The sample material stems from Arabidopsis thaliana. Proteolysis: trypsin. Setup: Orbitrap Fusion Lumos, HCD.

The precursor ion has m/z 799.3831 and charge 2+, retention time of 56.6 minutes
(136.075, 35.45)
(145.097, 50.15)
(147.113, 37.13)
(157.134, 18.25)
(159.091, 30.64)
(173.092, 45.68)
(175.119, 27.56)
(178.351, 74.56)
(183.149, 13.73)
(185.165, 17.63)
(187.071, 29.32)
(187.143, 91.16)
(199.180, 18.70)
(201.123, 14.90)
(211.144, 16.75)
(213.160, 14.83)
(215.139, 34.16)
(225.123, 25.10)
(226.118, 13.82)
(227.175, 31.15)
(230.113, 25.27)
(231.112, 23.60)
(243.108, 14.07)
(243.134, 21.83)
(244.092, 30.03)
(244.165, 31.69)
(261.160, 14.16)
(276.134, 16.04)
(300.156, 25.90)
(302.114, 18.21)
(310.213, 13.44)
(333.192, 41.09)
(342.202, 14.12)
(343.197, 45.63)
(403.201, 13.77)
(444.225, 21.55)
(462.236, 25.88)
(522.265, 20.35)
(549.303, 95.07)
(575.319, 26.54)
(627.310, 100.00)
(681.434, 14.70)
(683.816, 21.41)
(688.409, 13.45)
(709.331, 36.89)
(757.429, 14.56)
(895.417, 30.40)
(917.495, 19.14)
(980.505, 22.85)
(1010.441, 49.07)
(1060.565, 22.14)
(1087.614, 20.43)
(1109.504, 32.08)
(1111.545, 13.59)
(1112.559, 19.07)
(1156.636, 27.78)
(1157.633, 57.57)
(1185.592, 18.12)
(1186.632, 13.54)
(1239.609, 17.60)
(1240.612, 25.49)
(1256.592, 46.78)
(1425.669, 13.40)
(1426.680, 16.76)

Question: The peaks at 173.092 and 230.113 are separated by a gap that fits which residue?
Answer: Gap 57.021: glycine (G), residue mass 57.021.

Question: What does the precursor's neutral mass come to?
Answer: 1596.752 Da, i.e. (m/z − 1.00728) × 2.

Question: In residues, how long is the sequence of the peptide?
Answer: Residues: 14.

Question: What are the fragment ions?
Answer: 136.075 (imm(Y)); 145.097 (a2); 147.113 (y1); 159.091 (imm(W)); 173.092 (b2); 230.113 (b3); 244.092 (internal GEG); 333.192 (y2); 444.225 (y3-H2O); 462.236 (y3); 575.319 (y4); 688.409 (y5); 980.505 (y7); 1111.545 (y8); 1239.609 (y10); 1240.612 (y10 iso1); 1425.669 (y12); 1426.680 (y12 iso1)

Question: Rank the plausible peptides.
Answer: TAGEGAMEYLIEWK
How sure: 0.99
Likely interfering peptide: TIQFVDWC[+57.0215]PTGFK, 2+, precursor 799.89. Ions: 215.139 (b2); 343.197 (b3); 549.303 (y5); 709.331 (y6); 895.417 (y7); 1010.441 (y8); 1109.504 (y9)